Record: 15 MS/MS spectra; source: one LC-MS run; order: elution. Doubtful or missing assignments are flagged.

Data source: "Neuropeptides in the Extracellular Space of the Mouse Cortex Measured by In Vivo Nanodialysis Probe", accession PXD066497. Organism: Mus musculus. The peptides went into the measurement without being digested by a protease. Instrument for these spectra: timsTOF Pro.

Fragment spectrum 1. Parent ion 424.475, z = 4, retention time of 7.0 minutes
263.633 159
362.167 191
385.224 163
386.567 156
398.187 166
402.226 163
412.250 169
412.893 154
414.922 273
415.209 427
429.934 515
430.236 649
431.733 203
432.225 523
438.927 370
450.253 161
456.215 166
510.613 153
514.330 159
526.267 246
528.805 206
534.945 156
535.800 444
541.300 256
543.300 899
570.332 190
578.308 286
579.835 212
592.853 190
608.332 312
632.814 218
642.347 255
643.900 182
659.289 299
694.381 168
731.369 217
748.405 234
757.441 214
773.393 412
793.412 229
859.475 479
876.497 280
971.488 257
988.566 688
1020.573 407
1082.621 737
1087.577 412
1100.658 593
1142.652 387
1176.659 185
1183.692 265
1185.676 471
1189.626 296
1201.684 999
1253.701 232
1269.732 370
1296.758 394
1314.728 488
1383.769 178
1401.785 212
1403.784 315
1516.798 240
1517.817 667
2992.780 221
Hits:
- SRNGKTSKKITISDCG | confident
Intensity explained: 34%
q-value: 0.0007
Protein match: Peptidyl-prolyl cis-trans isomerase A (Ppia, P17742)
Precursor neutral mass: 1693.871 Da
Order not fixed by the main ion series: S1-G4, K9-I10, C15-G16
Peak assignments: 526.267 (y10++); 415.209 (b4); 543.300 (b5); 731.369 (b7); 859.475 (b8); 430.236 (b8++); 1100.658 (b10); 1201.684 (b11); 438.927 (b12+++); 1401.785 (b13); 1516.798 (b14); 263.633 (b5-NH3++); 1082.621 (b10-H2O); 1183.692 (b11-H2O); 1296.758 (b12-H2O); 1383.769 (b13-H2O)

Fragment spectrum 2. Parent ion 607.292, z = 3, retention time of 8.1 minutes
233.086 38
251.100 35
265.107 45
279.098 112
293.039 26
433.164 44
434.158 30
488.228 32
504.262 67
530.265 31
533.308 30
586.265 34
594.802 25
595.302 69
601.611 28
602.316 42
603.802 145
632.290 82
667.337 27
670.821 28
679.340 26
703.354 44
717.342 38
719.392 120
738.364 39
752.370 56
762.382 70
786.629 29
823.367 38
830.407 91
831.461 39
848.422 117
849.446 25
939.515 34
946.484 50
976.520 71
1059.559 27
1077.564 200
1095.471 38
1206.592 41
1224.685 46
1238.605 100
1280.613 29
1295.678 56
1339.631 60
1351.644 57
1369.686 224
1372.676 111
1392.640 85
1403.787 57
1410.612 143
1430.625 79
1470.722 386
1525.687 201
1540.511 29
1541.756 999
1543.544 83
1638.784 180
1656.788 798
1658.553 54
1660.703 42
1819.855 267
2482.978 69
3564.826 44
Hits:
- YDATYETKESKKEDL | confident
Intensity explained: 66%
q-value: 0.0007
Precursor neutral mass: 1818.854 Da
Order not fixed by the main ion series: S10-K11, K12-L15
Peak assignments: 504.262 (y4); 719.392 (y6); 848.422 (y7); 976.520 (y8); 1077.564 (y9); 1206.592 (y10); 603.802 (y10++); 1369.686 (y11); 1470.722 (y12); 1541.756 (y13); 1656.788 (y14); 279.098 (b2); 830.407 (y7-H2O); 1059.559 (y9-H2O); 594.802 (y10-H2O++); 595.302 (y10-NH3++); 1351.644 (y11-H2O); 762.382 (y13-H2O++); 1638.784 (y14-H2O); 433.164 (b4-H2O); 251.100 (a2); 601.611 (p-NH3+++); 1819.855 (p); 488.228 (int(ETKE))

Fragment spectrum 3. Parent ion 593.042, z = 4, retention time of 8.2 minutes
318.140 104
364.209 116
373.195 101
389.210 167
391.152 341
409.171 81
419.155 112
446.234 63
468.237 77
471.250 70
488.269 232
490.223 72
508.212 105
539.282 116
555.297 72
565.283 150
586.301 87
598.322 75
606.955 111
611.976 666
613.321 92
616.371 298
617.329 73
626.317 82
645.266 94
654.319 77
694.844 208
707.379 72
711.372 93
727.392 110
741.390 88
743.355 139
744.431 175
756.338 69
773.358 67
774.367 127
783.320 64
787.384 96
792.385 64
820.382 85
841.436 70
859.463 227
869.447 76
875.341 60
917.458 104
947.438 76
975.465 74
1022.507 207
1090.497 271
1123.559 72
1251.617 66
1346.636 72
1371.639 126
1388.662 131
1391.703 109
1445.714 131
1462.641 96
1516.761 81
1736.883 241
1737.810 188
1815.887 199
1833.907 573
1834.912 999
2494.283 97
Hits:
- ESGYVPGYKHAGTYDQKVQGGK | confident
Intensity explained: 58%
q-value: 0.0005
Protein match: Tubulin polymerization-promoting protein (Tppp, Q7TQD2)
Precursor neutral mass: 2368.139 Da
Order not fixed by the main ion series: E1-V5, G7-Y8, A11-G12, Q19-K22
Peak assignments: 389.210 (y4); 488.269 (y5); 616.371 (y6); 744.431 (y7); 859.463 (y8); 1022.507 (y9); 1123.559 (y10); 1251.617 (y12); 626.317 (y12++); 1388.662 (y13); 694.844 (y13++); 1516.761 (y14); 1736.883 (y16); 1833.907 (y17); 917.458 (y17++); 611.976 (y17+++); 471.250 (y5-NH3); 727.392 (y7-NH3); 364.209 (y7-NH3++); 841.436 (y8-H2O); 1371.639 (y13-NH3); 1815.887 (y17-H2O); 419.155 (b4-H2O); 318.140 (int(PGY)); 446.234 (int(PGYK)); 1834.912 (y17 13C)

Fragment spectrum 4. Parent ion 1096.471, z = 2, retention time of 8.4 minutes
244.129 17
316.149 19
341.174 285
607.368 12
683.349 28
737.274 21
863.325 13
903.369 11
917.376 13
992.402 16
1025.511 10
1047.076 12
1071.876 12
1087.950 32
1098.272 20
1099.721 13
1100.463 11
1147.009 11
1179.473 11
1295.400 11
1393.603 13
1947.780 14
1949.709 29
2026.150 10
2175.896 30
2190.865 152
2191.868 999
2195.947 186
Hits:
- LSDDDTESKTSDVNDTQPPQ | tentative
Precursor neutral mass: 2190.927 Da
Peak assignments: 244.129 (y2); 316.149 (b3); 863.325 (b8); 1393.603 (b13); 917.376 (b17-H2O++); 1087.950 (p-NH3++)

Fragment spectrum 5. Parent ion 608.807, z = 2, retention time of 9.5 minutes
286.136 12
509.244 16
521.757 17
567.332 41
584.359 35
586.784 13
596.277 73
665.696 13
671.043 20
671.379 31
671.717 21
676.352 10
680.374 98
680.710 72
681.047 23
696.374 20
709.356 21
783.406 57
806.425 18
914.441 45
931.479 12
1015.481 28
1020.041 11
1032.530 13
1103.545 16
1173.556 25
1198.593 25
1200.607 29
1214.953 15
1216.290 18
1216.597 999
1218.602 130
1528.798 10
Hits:
- (ac)-AATMSEPRRVG | fairly confident
Intensity explained: 65%
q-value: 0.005
Protein match: Pyrroline-5-carboxylate reductase 3 (Pycr3, Q9DCC4)
Precursor neutral mass: 1215.599 Da
Order not fixed by the main ion series: M4-E6, P7-R9, V10-G11
Peak assignments: 584.359 (y5); 931.479 (y8); 1032.530 (y9); 1103.545 (y10); 286.136 (b3); 521.757 (b9++); 567.332 (y5-NH3); 696.374 (y6-NH3); 783.406 (y7-NH3); 914.441 (y8-NH3); 1015.481 (y9-NH3); 1216.597 (p)

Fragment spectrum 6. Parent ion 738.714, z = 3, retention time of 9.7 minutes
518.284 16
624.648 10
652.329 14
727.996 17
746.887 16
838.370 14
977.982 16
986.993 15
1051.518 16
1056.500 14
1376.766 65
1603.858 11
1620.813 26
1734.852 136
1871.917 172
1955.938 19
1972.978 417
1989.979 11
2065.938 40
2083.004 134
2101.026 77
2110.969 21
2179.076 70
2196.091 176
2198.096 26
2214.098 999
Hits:
- IQTHNEDVLEYKRRNGLE | fairly confident
Intensity explained: 83%
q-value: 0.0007
Protein match: NADH dehydrogenase [ubiquinone] 1 subunit C1, mitochondrial (Ndufc1, Q9CQY9)
Precursor neutral mass: 2213.120 Da
Order not fixed by the main ion series: E6-D7, V8-E10, Y11-E18
Peak assignments: 518.284 (y8++); 1376.766 (y11); 1620.813 (y13); 1734.852 (y14); 1871.917 (y15); 624.648 (y15+++); 1972.978 (y16); 986.993 (y16++); 2101.026 (y17); 838.370 (b7); 1955.938 (y16-NH3); 977.982 (y16-H2O++); 2083.004 (y17-H2O); 2214.098 (p)

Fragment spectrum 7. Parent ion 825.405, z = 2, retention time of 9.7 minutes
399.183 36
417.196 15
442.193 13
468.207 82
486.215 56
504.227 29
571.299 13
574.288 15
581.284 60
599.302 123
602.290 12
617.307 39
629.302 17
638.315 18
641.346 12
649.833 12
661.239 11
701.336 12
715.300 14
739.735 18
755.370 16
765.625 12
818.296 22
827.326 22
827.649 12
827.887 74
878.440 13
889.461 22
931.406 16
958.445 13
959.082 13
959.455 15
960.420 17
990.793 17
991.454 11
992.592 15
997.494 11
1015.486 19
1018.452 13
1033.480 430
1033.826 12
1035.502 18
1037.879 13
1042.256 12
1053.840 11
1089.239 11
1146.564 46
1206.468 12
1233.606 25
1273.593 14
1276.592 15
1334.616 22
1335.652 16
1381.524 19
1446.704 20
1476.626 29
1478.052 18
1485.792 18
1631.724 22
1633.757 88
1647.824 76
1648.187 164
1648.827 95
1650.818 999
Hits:
- DTVTSIPSSRTEATQG | fairly confident
Intensity explained: 27%
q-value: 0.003
Protein match: Microtubule-associated protein 1A (Map1a, Q9QYR6)
Precursor neutral mass: 1648.795 Da
Order not fixed by the main ion series: D1-T4, P7-T14, Q15-G16
Peak assignments: 1033.480 (y10); 1146.564 (y11); 1233.606 (y12); 417.196 (b4); 504.227 (b5); 617.307 (b6); 1446.704 (b14); 1015.486 (y10-H2O); 399.183 (b4-H2O); 486.215 (b5-H2O); 599.302 (b6-H2O); 629.302 (b12-NH3++)

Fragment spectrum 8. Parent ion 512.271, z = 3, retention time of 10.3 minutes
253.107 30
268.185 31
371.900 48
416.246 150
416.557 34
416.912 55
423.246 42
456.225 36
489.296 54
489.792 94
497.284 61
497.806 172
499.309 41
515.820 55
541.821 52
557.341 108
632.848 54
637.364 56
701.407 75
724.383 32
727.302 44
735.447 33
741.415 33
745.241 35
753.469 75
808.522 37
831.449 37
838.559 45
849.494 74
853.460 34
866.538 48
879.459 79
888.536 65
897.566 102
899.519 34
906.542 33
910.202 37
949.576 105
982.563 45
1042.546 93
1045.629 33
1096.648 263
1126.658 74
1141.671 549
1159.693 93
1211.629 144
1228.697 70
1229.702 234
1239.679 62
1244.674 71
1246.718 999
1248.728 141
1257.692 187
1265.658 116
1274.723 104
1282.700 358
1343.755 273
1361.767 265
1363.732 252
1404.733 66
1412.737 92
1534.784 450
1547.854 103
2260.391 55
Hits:
- (ac)-MDPKDRKKIQFS | leaning
Precursor neutral mass: 1533.791 Da
Peak assignments: 906.542 (y7); 1246.718 (y10); 416.246 (y10+++); 1361.767 (y11); 1282.700 (b10); 888.536 (y7-H2O); 1228.697 (y10-H2O); 1229.702 (y10-NH3); 1343.755 (y11-H2O); 1265.658 (b10-NH3); 632.848 (b10-H2O++); 1412.737 (b11-NH3); 497.284 (int(PKDR)); 753.469 (int(PKDRKK))

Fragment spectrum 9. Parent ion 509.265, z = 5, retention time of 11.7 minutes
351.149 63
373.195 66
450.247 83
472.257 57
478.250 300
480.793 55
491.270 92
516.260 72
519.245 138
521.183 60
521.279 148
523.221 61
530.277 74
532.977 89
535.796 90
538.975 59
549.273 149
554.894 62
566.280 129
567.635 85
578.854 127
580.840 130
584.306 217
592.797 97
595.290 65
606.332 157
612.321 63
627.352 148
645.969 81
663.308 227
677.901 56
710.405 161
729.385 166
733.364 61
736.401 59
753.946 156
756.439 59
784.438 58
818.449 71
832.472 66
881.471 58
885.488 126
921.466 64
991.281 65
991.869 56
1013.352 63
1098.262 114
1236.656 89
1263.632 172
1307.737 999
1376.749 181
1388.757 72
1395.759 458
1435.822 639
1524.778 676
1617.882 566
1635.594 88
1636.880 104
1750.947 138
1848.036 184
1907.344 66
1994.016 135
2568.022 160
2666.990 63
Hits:
- FRSSANEDEAKAETIRSLRKSF | fairly confident
Intensity explained: 40%
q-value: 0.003
Protein match: Synapsin-2 (Syn2, Q64332)
Precursor neutral mass: 2541.289 Da
Order not fixed by the main ion series: F1-S4, A12-F22
Peak assignments: 1307.737 (y11); 1435.822 (y12); 753.946 (y13++); 818.449 (y14++); 1750.947 (y15); 584.306 (y15+++); 1994.016 (y17); 478.250 (b4); 549.273 (b5); 663.308 (b6); 1617.882 (y14-H2O); 373.195 (b3-H2O); 521.279 (a5)

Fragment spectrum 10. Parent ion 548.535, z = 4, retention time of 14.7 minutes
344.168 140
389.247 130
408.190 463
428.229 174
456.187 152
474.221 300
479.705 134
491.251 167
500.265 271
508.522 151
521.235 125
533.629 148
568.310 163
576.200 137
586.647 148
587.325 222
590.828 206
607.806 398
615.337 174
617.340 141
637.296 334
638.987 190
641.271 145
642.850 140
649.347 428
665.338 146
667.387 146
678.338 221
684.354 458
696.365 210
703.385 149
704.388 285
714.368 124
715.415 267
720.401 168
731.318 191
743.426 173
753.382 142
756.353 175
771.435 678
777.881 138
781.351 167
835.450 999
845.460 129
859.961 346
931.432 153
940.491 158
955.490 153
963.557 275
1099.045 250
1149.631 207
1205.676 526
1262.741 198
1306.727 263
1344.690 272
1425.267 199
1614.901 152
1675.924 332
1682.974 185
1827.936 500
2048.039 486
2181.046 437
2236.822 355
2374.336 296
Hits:
- (ac)-TDSKYFTTNKKGEIFELK | fairly confident
Intensity explained: 21%
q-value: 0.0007
Protein match: AP-2 complex subunit beta (Ap2b1, Q9DBG3)
Precursor neutral mass: 2190.111 Da
Order not fixed by the main ion series: D2-K4, Y5-F6, N9-K10, G12-F15, E16-K18
Peak assignments: 389.247 (y3); 835.450 (y7); 963.557 (y8); 1205.676 (y10); 1306.727 (y11); 704.388 (y12++); 2048.039 (y17); 474.221 (b4)

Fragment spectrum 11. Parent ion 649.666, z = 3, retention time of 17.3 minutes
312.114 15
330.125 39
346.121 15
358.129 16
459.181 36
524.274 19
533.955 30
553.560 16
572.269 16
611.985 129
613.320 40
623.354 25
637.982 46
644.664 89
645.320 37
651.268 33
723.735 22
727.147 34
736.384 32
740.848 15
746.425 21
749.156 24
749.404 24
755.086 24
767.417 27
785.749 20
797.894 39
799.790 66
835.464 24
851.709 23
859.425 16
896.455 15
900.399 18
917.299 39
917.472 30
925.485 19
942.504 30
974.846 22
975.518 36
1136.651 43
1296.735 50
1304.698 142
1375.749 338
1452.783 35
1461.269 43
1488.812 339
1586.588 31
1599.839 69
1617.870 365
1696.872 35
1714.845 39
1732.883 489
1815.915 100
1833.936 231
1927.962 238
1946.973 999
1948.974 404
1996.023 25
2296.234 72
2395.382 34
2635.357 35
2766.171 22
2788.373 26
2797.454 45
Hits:
- (ac)-ATDELASKLSRRLQMEG | fairly confident
Intensity explained: 62%
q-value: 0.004
Protein match: EF-hand domain-containing protein D2 (Efhd2, Q9D8Y0)
Precursor neutral mass: 1945.976 Da
Order not fixed by the main ion series: S7-G17
Peak assignments: 1304.698 (y11); 1375.749 (y12); 1488.812 (y13); 1617.870 (y14); 1732.883 (y15); 1833.936 (y16); 917.472 (y16++); 611.985 (y16+++); 330.125 (b3); 459.181 (b4); 1599.839 (y14-H2O); 1714.845 (y15-H2O); 1815.915 (y16-H2O); 312.114 (b3-H2O); 1946.973 (p); 346.121 (int(TDE))

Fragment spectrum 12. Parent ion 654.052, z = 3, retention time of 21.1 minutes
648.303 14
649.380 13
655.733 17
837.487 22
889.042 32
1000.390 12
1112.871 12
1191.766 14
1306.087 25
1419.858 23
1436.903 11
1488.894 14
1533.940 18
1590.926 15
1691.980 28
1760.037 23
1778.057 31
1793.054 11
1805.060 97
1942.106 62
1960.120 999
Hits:
- (ac)-AARRALKAVLVDLNGTLH | fairly confident
Intensity explained: 82%
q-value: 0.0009
Protein match: Haloacid dehalogenase-like hydrolase domain-containing protein 2 (Hdhd2, Q3UGR5)
Precursor neutral mass: 1959.134 Da
Order not fixed by the main ion series: A1-V11, D12-L13
Peak assignments: 1191.766 (b11); 1419.858 (b13); 1533.940 (b14); 1590.926 (b15); 1691.980 (b16); 1805.060 (b17); 837.487 (b16-H2O++); 1960.120 (p)

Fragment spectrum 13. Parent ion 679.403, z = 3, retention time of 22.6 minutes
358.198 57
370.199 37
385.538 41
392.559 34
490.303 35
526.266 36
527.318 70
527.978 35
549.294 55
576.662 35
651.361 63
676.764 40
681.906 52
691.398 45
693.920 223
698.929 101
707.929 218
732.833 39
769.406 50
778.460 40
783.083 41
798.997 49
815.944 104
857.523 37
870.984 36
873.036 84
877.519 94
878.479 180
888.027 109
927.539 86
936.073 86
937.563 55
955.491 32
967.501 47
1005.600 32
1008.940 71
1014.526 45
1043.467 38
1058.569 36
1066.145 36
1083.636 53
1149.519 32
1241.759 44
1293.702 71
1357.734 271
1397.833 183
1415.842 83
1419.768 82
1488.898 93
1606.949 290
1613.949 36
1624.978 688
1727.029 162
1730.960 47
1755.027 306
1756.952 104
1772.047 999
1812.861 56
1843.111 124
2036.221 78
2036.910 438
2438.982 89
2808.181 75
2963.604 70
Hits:
- QILGQAKKHPSLIPLFVF | tentative
Precursor neutral mass: 2035.187 Da
Peak assignments: 707.929 (b13++); 1624.978 (b15); 1772.047 (b16); 936.073 (b17++); 1083.636 (b10-H2O); 1397.833 (b13-NH3); 698.929 (b13-H2O++); 1606.949 (b15-H2O); 1755.027 (b16-NH3); 877.519 (b16-H2O++); 927.539 (b17-NH3++)

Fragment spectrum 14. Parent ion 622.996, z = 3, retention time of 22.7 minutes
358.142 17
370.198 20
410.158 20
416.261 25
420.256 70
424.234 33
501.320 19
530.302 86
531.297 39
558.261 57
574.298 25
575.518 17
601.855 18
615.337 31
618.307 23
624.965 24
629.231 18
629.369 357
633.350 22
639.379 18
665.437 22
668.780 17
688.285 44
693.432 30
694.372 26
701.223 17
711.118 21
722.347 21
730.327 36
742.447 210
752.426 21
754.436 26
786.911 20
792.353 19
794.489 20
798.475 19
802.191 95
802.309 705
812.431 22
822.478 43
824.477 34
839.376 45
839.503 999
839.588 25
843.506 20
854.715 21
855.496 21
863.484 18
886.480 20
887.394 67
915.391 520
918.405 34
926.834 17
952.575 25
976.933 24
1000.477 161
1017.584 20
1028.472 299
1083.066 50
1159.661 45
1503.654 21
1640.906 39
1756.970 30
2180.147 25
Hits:
- (ac)-GNRGMEDLIPLVNRLQ | fairly confident
Intensity explained: 73%
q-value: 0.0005
Protein match: Dynamin-1 (Dnm1, P39053)
Precursor neutral mass: 1865.966 Da
Order not fixed by the main ion series: G1-D7, R14-Q16
Peak assignments: 416.261 (y3); 530.302 (y4); 629.369 (y5); 742.447 (y6); 839.503 (y7); 420.256 (y7++); 952.575 (y8); 802.309 (b7); 915.391 (b8); 1028.472 (b9); 822.478 (y7-NH3); 887.394 (a8); 1000.477 (a9); 693.432 (int(PLVNRL))

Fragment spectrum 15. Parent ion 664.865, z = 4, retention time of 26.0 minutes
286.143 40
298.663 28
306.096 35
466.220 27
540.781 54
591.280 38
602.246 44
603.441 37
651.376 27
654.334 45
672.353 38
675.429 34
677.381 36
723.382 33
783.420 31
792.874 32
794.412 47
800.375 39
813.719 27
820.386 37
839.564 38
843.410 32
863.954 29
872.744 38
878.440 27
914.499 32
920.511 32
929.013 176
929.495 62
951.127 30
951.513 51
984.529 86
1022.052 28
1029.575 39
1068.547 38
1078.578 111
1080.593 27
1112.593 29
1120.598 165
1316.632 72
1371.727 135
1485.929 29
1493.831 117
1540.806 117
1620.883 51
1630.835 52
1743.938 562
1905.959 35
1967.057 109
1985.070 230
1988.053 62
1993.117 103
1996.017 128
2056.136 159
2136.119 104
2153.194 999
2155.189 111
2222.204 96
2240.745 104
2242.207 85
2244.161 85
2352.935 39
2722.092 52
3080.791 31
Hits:
- VVSMSPAQLGTTIYKEFEKRKML | fairly confident
Intensity explained: 55%
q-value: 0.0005
Protein match: Succinate--CoA ligase [ADP/GDP-forming] subunit alpha, mitochondrial (Suclg1, Q9WUM5)
Precursor neutral mass: 2655.431 Da
Order not fixed by the main ion series: V1-M4, G10-I13, Y14-K15, E16-E18, K19-L23
Peak assignments: 675.429 (y5); 1080.593 (y8); 1371.727 (y10); 1743.938 (y14); 929.013 (y15++); 1985.070 (y16); 2056.136 (y17); 2153.194 (y18); 1120.598 (y19++); 677.381 (y10-H2O++); 863.954 (y14-NH3++); 920.511 (y15-NH3++); 1967.057 (y16-H2O); 984.529 (y16-NH3++); 2136.119 (y18-NH3); 2222.204 (y19-H2O); 654.334 (b7-H2O)